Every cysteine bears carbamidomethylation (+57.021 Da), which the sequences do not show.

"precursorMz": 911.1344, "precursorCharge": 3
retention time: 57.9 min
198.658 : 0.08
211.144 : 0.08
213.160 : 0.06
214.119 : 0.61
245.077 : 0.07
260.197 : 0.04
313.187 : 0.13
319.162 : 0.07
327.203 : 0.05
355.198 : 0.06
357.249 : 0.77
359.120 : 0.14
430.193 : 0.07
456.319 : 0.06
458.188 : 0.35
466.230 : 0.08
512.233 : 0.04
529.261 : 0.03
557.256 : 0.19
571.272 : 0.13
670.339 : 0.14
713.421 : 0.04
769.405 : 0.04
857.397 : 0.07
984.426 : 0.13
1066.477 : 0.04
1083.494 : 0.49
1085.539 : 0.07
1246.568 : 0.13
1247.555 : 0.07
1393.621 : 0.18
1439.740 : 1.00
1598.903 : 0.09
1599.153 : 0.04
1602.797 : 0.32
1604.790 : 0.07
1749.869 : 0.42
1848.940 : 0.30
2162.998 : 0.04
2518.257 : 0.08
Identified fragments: y2 +IK at 260.197 | y3 +P at 357.249 | y4 +V at 456.319 | y6 +EQ at 713.421 | y9 +NEE at 1085.539 | y12 +PEK at 1439.740 | y13 +Y at 1602.797 | y14 +F at 1749.869 | y15 +V at 1848.940 | y21 at 2518.257 | b2 +NV at 214.119 | b3 +V at 313.187 | b5 +DE at 557.256 | a5 at 529.261 | internal-PI at 211.144 | internal-VI at 213.160 | internal-DE at 245.077 | internal-NVI at 327.203 | internal-PEK at 355.198 | internal-DEN at 359.120 | internal-VDEN at 458.188
Proposed peptide: NVVDENVIVFYPEKNEEEQVPIK (high, 99%)
Molecular formula: C123H191N29O41
Precursor error: +2.2 ppm
Cleavages seen: 12 of 22
Protein: Fragile X related 2, frx2 (A0A3Q0KCP9)
Location: 20-42
Species: Schistosoma mansoni

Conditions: The sample was prepared from Schistosoma mansoni. Sample details: material: esophageal fragment; time: adult, 45 days after mouse infection. The digesting enzyme was trypsin.